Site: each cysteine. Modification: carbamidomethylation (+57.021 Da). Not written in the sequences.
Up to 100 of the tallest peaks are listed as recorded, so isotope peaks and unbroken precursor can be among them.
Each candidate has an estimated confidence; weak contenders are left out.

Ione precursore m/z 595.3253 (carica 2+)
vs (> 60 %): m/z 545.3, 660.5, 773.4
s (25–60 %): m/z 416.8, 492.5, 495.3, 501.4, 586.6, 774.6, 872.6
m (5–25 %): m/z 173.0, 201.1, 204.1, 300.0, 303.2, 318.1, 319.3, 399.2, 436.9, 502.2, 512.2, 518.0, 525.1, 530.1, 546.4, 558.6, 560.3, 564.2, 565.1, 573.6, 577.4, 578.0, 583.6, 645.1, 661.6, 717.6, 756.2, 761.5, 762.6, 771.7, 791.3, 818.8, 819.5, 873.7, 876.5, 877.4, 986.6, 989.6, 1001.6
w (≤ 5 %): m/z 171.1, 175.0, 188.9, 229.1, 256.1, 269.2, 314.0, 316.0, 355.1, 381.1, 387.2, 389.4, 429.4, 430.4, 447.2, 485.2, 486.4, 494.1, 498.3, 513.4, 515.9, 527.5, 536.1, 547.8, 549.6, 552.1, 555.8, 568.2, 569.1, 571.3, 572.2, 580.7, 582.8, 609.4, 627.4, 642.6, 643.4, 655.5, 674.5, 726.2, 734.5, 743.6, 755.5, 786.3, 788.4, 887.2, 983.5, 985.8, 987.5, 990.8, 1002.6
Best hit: TSEVLDEIKR
Confidence in the match: high, 99%
Modifications: none; Elemental formula: C50H88N14O19; Intensity explained: 53%; Backbone bonds with an ion: 7 of 9; Source protein: DNA-directed RNA polymerase subunit beta' (rpoC, A0A5D0WIR9); Position in protein: 613-622
Matched peaks: y6 773.4, y5 660.5, y4 545.3, precursor-H2O²⁺ 586.6, y6 isotope 774.6, y7 872.6, y8²⁺ 501.4, y8-H2O²⁺ 492.5, y8 1001.6, b3-H2O 300.0, y5 isotope 661.6, b3 318.1, y7 isotope 873.7, b5-H2O 512.2, y7²⁺ 436.9, b4-H2O or y3-NH3 399.2, y4 isotope 546.4, y2 303.2, y8 isotope 1002.6, y6-H2O 755.5, y1 175.0, b2-H2O 171.1

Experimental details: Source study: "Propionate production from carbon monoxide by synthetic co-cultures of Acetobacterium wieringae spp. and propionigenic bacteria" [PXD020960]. The study covers Acetobacterium wieringae and Anaerotignum neopropionicum DSM 3847. Recorded for this sample: strain: Acetobacterium wieringae strain JM + Anaerotignum neopropionicum DSM 3847; material: cell pellet; treatment: carbon monoxide with 20 mM acetate; medium: basal medium with 1 mM formate, 0.1 g/L yeast extract, 20 mM acetate, CO/N2/CO2 (50:30:20) headspace; time: day 15; extract: SDS lysate, in-gel trypsin digest; fraction: gel slice 1. Protease: trypsin. MS/MS on LTQ Orbitrap, fragmentation by CID. Fragments were measured at unit resolution, so match them within 0.5 m/z.